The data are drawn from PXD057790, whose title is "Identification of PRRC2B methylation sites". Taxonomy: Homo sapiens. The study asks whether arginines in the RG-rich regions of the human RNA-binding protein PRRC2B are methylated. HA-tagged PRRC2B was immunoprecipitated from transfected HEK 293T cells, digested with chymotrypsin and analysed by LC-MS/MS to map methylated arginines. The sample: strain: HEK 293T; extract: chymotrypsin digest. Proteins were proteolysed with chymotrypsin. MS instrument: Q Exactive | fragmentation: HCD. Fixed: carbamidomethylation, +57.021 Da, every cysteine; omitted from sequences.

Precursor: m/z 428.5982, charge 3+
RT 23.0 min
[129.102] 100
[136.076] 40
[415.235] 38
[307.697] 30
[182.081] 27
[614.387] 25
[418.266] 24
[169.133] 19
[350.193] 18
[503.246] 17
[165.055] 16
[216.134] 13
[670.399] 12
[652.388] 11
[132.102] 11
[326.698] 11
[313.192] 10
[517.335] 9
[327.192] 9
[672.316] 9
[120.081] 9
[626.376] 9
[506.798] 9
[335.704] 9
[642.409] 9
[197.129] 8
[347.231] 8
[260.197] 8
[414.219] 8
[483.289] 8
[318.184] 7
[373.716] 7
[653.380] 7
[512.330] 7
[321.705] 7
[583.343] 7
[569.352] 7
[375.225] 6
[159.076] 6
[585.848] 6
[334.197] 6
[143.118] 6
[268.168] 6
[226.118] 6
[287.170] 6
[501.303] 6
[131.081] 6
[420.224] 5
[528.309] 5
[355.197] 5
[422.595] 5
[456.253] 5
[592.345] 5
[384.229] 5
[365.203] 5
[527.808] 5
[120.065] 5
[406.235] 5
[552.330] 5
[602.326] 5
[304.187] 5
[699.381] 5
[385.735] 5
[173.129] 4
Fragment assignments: y1 +L (132.10), y2 +K (260.20), y3 +S (347.23), y4 +A (418.27), y5 +V (517.34), y6 +P (614.39), y6^2+ (307.70), b4 (512.33), b5 +G (569.35), b6 +T (670.40), b6^2+ (335.70), b7^2+ +P (384.23), b5-NH3 (552.33), b6-H2O (652.39), b6-H2O^2+ (326.70), b6-NH3^2+ (327.19), b7-H2O^2+ (375.23), a6 (642.41), p-H2O^3+ (422.60), PVA internal (268.17), ASK internal (287.17), GTPV internal (355.20), PVASK internal (483.29)
Best hit: KRVQGTPVASKL
Certainty: 99%
Calculated mass: 1282.7721 Da
Matched intensity: 32%
Cleavages seen: 8 of 11
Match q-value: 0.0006
Source protein: Dimethyladenosine transferase (DIMT1, Q9UNQ2)
Location: 96-107
Organism: Homo sapiens
Peptide ends: one end was not made by the enzyme
Stretches of unproven order: K1-Q4